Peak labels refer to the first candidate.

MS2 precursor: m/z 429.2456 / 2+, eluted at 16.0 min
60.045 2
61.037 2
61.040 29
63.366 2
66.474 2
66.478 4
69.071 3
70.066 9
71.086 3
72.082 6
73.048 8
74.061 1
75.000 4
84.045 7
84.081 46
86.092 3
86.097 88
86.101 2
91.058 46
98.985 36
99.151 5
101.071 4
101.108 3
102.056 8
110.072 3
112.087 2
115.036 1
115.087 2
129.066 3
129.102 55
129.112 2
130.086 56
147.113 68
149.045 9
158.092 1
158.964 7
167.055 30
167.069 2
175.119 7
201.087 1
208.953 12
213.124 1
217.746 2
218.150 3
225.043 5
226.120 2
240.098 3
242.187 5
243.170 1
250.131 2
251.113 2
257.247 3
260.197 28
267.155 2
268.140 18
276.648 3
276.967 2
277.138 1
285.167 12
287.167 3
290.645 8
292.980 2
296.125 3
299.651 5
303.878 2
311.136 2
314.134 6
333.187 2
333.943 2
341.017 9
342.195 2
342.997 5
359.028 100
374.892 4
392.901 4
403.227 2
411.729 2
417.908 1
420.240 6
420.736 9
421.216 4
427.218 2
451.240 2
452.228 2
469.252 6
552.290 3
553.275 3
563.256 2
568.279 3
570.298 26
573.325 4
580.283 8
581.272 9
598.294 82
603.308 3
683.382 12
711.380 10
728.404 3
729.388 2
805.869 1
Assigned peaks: none
Peptide matches: unidentified
Observed mass: 856.477 Da

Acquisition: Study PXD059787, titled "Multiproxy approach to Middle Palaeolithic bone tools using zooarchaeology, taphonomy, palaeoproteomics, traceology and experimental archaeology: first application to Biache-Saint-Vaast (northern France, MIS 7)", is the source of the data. Enzymatic digestion was performed using trypsin. Dissociation method: HCD.